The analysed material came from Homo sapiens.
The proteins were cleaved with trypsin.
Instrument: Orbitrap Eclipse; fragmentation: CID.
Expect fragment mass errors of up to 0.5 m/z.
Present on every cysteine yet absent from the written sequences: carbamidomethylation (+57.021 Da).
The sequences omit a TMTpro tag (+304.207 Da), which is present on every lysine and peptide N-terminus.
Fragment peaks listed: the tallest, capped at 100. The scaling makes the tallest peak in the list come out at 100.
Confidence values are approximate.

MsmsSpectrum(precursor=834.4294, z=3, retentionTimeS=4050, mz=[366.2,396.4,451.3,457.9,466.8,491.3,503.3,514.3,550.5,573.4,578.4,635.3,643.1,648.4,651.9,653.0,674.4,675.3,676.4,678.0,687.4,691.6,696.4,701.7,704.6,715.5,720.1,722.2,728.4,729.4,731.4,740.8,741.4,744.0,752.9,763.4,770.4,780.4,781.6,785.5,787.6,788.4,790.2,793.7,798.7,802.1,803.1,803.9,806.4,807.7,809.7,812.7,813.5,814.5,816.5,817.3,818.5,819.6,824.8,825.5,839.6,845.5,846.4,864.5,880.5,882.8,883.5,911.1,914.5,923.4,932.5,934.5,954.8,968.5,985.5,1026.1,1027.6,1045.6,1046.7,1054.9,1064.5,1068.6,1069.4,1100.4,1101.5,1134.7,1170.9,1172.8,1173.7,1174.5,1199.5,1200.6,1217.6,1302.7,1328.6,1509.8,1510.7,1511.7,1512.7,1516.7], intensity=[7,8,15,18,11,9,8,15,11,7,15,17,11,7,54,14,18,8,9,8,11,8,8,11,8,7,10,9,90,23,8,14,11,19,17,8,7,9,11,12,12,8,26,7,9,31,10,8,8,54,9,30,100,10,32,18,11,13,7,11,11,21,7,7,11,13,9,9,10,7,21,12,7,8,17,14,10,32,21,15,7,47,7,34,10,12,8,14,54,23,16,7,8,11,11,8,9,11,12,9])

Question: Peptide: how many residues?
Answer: 19 amino acid residues.

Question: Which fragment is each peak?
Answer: 366.2 (y3), 491.3 (b1), 503.3 (y4), 578.4 (b2), 635.3 (b3), 651.9 (b9(2+)), 701.7 (b10(2+)), 728.4 (y6), 729.4 (y6 iso1), 785.5 (y13(2+)), 845.5 (b5), 846.4 (b5 iso1), 914.5 (b6-H2O), 932.5 (b6), 934.5 (y16(2+)), 968.5 (y8-NH3), 985.5 (y8), 1027.6 (b7-H2O), 1045.6 (b7), 1046.7 (b7 iso1), 1068.6 (b16(2+)), 1100.4 (y9), 1101.5 (y9 iso1), 1173.7 (b8 or b18(2+)), 1199.5 (y10), 1200.6 (y10 iso1), 1302.7 (b9), 1328.6 (y11), 1516.7 (b11)

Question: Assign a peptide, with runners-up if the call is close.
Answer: {"WSGPLSLQEVDEQPQHPLH": "99%"}

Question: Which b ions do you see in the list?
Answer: b1, b2, b3, b5, b6, b7, b9, b10, b11 and b16.